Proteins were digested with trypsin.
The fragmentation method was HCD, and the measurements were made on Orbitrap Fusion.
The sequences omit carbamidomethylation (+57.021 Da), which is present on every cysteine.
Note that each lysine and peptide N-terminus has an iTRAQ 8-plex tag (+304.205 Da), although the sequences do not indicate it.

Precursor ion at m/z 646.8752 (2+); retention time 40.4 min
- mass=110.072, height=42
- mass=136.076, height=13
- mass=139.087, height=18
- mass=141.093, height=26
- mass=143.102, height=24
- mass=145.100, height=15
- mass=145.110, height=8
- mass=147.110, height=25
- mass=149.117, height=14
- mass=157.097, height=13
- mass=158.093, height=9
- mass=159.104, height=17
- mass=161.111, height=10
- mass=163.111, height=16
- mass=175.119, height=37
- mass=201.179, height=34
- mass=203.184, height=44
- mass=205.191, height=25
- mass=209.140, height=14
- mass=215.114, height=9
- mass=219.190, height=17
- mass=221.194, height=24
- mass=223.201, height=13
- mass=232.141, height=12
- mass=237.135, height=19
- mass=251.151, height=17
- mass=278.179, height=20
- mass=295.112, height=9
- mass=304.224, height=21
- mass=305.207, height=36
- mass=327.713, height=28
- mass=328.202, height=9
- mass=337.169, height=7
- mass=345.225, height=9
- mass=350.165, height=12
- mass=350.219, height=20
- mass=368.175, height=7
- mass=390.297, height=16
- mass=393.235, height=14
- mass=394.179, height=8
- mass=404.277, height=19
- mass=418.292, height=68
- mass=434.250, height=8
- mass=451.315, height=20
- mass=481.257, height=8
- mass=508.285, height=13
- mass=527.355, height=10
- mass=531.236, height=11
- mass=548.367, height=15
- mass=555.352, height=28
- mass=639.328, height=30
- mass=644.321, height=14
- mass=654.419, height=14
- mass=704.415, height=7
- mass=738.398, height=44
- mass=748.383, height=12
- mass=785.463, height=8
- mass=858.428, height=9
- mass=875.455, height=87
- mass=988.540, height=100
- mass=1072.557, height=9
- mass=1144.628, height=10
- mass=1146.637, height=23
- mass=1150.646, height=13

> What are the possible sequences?
- LHVMYIGR	very strong

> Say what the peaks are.
  175.119 y1+
  232.141 y2+
  345.225 y3+
  508.285 y4+
  639.328 y5+
  738.398 y6+
  875.455 y7+
  418.292 b1+
  555.352 b2+
  654.419 b3+
  785.463 b4+
  393.235 b4++
  158.093 y1-NH3+
  215.114 y2-NH3+
  328.202 y3-NH3+
  858.428 y7-NH3+
  390.297 a1+
  527.355 a2+
  368.175 internal-HVM
  394.179 internal-VMY
  531.236 internal-HVMY
  110.072 Imm-H
  136.076 Imm-Y

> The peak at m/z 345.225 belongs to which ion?
The ion y3+ accounts for m/z 345.225: the last 3 residues (IGR), charge 1+.

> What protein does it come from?
Titin (A0A480SN35), residues 25423 to 25430; the same sequence is also encoded elsewhere (other genes: 18).

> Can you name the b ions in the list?
b1, b2, b3 and b4.

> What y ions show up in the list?
y1, y2, y3, y4, y5, y6 and y7.